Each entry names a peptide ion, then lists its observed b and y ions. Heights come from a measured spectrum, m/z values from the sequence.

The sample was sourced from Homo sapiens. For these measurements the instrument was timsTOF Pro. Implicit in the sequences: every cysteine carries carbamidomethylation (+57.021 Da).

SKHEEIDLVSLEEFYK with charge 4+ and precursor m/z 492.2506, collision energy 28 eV
839.389 = 10000 b7
611.278 = 8013 b5
457.245 = 7520 y3
476.740 = 7305 b8^2
362.685 = 7163 b6^2
526.275 = 6807 b9^2
310.176 = 6597 y2
724.362 = 6030 b6
586.287 = 5889 y4
569.791 = 5107 b10^2
915.446 = 4468 y7
420.198 = 3760 b7^2
952.473 = 3689 b8
353.193 = 3618 b3
564.303 = 2908 y9^2
715.330 = 1772 y5
1138.574 = 1560 b10
828.414 = 1489 y6

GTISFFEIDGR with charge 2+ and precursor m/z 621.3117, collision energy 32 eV
736.362 = 10000 y6
232.140 = 2974 y2
970.463 = 2754 y8
460.251 = 2373 y4
883.431 = 2373 y7
347.167 = 2057 y3
589.294 = 2025 y5
359.193 = 1582 b4
1083.547 = 1013 y9

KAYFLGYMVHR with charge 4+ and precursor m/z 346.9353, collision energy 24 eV
206.127 = 10000 y3^2
762.372 = 9648 y6
542.287 = 8071 y4
363.203 = 5000 b3
411.246 = 4912 y3
510.271 = 3596 b4
705.350 = 3333 y5
312.178 = 2983 y2